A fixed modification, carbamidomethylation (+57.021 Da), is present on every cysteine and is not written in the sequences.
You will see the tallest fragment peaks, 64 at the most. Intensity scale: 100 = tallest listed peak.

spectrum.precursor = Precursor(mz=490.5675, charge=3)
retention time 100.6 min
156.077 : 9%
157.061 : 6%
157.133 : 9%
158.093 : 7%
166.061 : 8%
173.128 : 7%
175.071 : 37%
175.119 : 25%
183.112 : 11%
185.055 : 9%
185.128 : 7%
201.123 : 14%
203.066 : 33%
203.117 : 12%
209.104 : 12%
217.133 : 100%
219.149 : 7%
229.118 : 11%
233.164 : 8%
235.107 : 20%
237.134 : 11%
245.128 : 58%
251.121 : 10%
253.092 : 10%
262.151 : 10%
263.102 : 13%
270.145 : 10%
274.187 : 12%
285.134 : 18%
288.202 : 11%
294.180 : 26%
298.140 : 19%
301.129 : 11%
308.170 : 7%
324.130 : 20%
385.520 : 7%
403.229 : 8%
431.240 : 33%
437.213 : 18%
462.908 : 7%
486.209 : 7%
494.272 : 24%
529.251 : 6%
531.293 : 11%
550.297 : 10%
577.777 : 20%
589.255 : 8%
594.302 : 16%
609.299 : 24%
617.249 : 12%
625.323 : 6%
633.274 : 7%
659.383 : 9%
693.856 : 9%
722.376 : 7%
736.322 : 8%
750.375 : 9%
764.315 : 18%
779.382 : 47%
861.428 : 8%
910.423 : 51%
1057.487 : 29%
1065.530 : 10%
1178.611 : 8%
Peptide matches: {"DSLPFMGQYHFK": "99%"}
Chemical formula: C69H96N16O18S
Theoretical neutral mass: 1468.6809 Da
Error: -0.2 ppm
Matched intensity: 33%
Cleavages seen: 8 of 11
Source protein: Saccharopine dehydrogenase, putative (SPO3309, Q5LNA3)
Protein's organism: Ruegeria pomeroyi
Observed mass: 1468.681 Da
Marked peaks: 294.18 (y2), 431.24 (y3), 594.30 (y4), 779.38 (y6), 910.42 (y7), 1057.49 (y8), 529.25 (y8(2+)), 577.78 (y9(2+)), 385.52 (y9(3+)), 203.07 (b2), 185.06 (b2-H2O), 298.14 (b3-H2O), 175.07 (a2), 486.21 (int GQYH)
Probable co-eluting peptide: DHAIIAEIDGYVR (3+, m/z 491.26): 175.12 (y1), 253.09 (b2), 274.19 (y2), 324.13 (b3), 437.21 (b4), 494.27 (y4), 550.30 (b5), 609.30 (y5), 750.38 (b7)

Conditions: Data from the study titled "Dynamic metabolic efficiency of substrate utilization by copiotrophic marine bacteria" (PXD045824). Organisms in this study: Alteromonas macleodii and Ruegeria pomeroyi DSS-3. Sample details: strain: DSS-3; material: cells; medium: acetate. enzyme=trypsin. Instrument = Orbitrap Fusion.